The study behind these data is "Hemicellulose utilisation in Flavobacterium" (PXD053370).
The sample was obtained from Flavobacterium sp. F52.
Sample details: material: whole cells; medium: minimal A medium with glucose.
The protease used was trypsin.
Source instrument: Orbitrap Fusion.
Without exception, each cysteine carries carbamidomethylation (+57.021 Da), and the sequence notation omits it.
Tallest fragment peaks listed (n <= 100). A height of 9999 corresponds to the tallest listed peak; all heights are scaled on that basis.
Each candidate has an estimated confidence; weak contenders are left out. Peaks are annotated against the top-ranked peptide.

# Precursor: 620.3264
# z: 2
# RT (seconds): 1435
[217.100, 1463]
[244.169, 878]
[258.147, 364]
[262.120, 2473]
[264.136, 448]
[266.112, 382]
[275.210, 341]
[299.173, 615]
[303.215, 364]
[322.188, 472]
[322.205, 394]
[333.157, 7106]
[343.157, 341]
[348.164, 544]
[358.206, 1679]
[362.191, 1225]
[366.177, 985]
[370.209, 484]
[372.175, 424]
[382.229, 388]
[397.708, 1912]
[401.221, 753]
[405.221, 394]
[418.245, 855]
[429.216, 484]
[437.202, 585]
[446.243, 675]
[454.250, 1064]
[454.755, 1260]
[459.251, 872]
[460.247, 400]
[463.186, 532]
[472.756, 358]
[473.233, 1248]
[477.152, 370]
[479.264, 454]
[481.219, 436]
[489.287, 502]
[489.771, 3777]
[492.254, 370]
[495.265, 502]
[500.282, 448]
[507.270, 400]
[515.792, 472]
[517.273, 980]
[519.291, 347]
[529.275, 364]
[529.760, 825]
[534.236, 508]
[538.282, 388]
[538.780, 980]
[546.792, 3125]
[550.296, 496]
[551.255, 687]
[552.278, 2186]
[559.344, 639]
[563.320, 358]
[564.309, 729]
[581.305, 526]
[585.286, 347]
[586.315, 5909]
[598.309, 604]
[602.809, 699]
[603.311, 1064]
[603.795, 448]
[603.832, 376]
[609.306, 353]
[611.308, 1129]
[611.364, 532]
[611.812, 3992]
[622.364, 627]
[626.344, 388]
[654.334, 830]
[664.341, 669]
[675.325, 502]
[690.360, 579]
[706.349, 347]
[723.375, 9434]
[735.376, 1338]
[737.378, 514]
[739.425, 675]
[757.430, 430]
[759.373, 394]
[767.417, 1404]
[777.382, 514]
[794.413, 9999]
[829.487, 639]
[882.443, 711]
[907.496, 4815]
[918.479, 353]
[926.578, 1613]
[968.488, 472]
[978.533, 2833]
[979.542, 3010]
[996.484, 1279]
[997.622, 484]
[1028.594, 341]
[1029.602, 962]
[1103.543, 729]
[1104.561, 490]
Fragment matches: y7 at 794.413 | y6 at 723.375 | b3 at 333.157 | y5 at 586.315 | y8 at 907.496 | prec-NH3++ at 611.812 | y9++ at 489.771 | y10++ at 546.792 | y9 isotope at 979.542 | y9 at 978.533 | b2 at 262.120 | y7++ at 397.708 | y3 at 358.206 | b7 at 767.417 | b9 at 996.484 | y4 at 473.233 | y6++ at 362.191 | y8++ at 454.250 | int. HLD at 366.177 | b5 at 517.273 | a4 at 418.245 | b6 at 654.334 | b8 at 882.443 | b4 at 446.243 | a7 at 739.425 | y7-NH3 at 777.382 | int. NALA at 370.209 | b4-NH3 at 429.216 | int. LAH at 322.188 | a9 at 968.488 | y10-NH3++ at 538.282 | y6-NH3 at 706.349 | int. LDN at 343.157
Plausible peptides:
* FNALAHLDNPK, probability 0.99
Modifications: none; Molecular formula: C56H86N16O16; Precursor mass error: -2.0 ppm; Bond coverage: 9 of 10; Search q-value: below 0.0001; Observed mass: 1238.638 Da; Stretches of unproven order: P10-K11